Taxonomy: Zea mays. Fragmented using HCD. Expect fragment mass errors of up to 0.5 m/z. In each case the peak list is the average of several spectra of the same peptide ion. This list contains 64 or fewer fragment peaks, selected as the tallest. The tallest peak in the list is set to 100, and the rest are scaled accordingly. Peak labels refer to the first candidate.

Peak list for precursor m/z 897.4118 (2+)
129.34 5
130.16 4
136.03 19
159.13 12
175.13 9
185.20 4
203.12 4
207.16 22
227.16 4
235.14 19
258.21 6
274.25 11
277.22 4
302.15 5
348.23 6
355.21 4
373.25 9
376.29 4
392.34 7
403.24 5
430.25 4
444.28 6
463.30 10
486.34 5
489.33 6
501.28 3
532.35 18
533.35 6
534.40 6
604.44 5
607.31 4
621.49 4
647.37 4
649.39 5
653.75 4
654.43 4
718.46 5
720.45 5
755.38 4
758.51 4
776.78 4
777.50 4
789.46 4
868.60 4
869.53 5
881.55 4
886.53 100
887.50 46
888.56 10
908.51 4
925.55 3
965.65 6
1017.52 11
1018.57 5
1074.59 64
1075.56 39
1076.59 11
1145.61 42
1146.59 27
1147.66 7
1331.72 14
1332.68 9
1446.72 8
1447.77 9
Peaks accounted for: imm Y 136.03 | imm W 159.13 | y1 175.13 | a2 207.16 | b2 235.14 | y2 274.25 | b3 348.23 | y3 403.24 | b4 463.30 | y4 532.35 | y4 iso1 533.35 | a5 621.49 | y5 647.37 | b5 649.39 | y6 718.46 | b6 720.45 | b7 777.50 | y7 789.46 | y8-H2O 868.60 | y8-NH3 869.53 | y8 886.53 | y8 iso1 887.50 | b8 908.51 | y9 1017.52 | y9 iso1 1018.57 | y10 1074.59 | y10 iso1 1075.56 | b10 1076.59 | y11 1145.61 | y11 iso1 1146.59 | y12 1331.72 | y12 iso1 1332.68 | y13 1446.72
First choice: AYLDWAGMPAADEEVR
Confidence in the match: 99%
Modifications: none | Chemical formula: C79H116N20O26S | Calculated mass: 1792.8090 Da | Matched intensity: 78% | Cleavages seen: 14 of 15 | Order taken from the database: A1-Y2